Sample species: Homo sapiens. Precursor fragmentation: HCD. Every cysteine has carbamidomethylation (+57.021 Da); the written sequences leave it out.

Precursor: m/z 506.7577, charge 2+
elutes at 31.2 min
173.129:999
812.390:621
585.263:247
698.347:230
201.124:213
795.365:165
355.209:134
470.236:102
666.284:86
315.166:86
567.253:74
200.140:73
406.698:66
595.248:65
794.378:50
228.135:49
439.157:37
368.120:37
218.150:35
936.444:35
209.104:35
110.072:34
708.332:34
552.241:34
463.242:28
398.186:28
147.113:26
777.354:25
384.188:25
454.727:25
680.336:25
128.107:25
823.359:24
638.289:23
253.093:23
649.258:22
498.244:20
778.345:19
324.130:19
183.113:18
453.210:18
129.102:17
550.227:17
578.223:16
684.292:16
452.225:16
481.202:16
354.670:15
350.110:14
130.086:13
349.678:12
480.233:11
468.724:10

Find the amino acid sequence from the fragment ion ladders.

Converting the precursor at m/z 506.7577 (2+) to neutral mass gives 1011.501 Da.

y ions, from the C-terminus, starting at water plus a proton (19.018):
y1 147.113: +128.095 = K
y2 218.150: +71.037 = A
y3 355.209: +137.059 = H
y4 470.236: +115.027 = D
y5 585.263: +115.027 = D
y6 698.347: +113.084 = L/I
y7 812.390: +114.043 = N
How far from the last y ion to MH+? 200.12 = a gap consistent with L/I + S, or T + V

b ladder from the N-terminus, baseline proton = 1.007:
b2 201.124: +200.117 = a gap consistent with L/I + S, or T + V
b3 315.166: +114.042 = N
b? 795.365: +480.199 = a gap, not read here
Subtract the last b ion from the whole peptide (MH+, less water): 199.13 = a gap consistent with A + K

That gives <200.117>NLDDHAK; these steps do not settle the rest. L is written for L/I.

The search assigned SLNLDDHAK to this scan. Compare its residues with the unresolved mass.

200.117 = SL (calculated 200.116)
Its calculated mass is 1011.499 Da, and the precursor gives 1011.501.

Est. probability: 99%
Ion assignments:
110.072 → imm(H)
129.102 → y1-H2O
130.086 → y1-NH3
147.113 → y1
173.129 → a2
183.113 → b2-H2O
200.140 → y2-H2O
201.124 → b2
209.104 → int HA
218.150 → y2
228.135 → int LN
253.093 → int DH
315.166 → b3
324.130 → int DHA
349.678 → y6++
355.209 → y3
368.120 → int DDH
398.186 → b7++
406.698 → y7++
439.157 → int DDHA
452.225 → y4-H2O
453.210 → y4-NH3
454.727 → y8-NH3++
463.242 → y8++
470.236 → y4
481.202 → int LDDH
498.244 → parent-NH3++
567.253 → y5-H2O
585.263 → y5
680.336 → y6-H2O
698.347 → y6
777.354 → b7-H2O
778.345 → b7-NH3
794.378 → y7-H2O
795.365 → b7
812.390 → y7